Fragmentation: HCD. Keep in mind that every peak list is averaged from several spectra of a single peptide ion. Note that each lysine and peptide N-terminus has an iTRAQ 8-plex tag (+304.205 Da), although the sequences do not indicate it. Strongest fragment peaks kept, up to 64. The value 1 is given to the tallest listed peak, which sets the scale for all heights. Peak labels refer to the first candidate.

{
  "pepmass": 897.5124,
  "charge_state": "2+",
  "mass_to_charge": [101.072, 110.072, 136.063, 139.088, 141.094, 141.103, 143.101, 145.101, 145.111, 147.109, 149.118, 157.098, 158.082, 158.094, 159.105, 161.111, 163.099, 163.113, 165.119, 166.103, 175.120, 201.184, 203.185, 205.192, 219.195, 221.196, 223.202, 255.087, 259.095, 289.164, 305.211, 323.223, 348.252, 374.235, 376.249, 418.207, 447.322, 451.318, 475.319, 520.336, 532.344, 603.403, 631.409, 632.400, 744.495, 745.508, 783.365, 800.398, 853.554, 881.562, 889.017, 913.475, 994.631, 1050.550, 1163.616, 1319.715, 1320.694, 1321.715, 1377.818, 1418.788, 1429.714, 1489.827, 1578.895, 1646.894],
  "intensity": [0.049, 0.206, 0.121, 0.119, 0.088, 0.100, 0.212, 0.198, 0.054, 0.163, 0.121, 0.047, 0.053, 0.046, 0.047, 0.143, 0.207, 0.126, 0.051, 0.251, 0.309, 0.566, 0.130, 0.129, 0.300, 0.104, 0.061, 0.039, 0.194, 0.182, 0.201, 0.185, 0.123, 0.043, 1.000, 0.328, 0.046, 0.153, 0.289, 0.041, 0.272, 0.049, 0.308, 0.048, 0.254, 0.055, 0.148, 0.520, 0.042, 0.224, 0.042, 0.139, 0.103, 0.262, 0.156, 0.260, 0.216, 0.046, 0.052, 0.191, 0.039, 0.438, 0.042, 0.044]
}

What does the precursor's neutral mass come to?
From (m/z − 1.00728) × 2 we get 1793.010 Da.

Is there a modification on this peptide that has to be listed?
Modifications to report: none.

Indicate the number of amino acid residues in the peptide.
14 residues in total.

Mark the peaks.
imm. H = 110.072 | int. VG = 157.098 | y1-NH3+ = 158.094 | y1+ = 175.120 | y2+ = 289.164 | whole tag = 305.211 | a1+ = 348.252 | b1+ = 376.249 | y3+ = 418.207 | a2+ = 447.322 | b2+ = 475.319 | b3+ = 532.344 | b4+ = 631.409 | b5+ = 744.495 | b5+ 13C = 745.508 | y7-NH3+ = 783.365 | y7+ = 800.398 | a6+ = 853.554 | b6+ = 881.562 | p-NH3++ = 889.017 | y8+ = 913.475 | b7+ = 994.631 | y9+ = 1050.550 | y10+ = 1163.616 | y12+ = 1319.715 | y13+ = 1418.788

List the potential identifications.
AVGVLHLPLGDENR 0.99

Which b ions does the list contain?
b1, b2, b3, b4, b5, b6 and b7.

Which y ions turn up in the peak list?
y1, y2, y3, y7, y8, y9, y10, y12 and y13.

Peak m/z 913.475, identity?
The ion at m/z 913.475 is y8+, corresponding to the last 8 residues (LPLGDENR), charge 1+.